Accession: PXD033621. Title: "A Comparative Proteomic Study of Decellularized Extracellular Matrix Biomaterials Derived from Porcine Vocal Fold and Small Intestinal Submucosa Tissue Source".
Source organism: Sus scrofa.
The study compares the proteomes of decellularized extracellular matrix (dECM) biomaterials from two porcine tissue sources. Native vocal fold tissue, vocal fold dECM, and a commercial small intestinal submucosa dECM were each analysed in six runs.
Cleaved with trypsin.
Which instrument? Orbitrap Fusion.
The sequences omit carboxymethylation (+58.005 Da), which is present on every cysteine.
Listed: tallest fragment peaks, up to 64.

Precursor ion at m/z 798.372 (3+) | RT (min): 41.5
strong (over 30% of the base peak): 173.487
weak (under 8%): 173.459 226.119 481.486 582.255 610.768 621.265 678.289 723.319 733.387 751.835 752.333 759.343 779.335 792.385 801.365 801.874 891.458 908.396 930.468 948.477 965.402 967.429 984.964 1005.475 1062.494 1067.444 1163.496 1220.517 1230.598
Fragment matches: 621.265 -> y5+, 678.289 -> y6+, 779.335 -> y7+, 908.396 -> y8+, 965.402 -> y9+, 1163.496 -> y11+, 582.255 -> y11++, 1220.517 -> y12+, 610.768 -> y12++, 723.319 -> y14++, 751.835 -> y15++, 801.365 -> y16++, 792.385 -> b9+, 891.458 -> b10+, 948.477 -> b11+, 1230.598 -> b14+, 930.468 -> b11-H2O+, 752.333 -> y15++ M+1
Likeliest peptide: TGPP[Oxidation]GPP[Oxidation]GVVGPQGPTGETGP[Oxidation]M[Oxidation]GER (30%); something else (70%)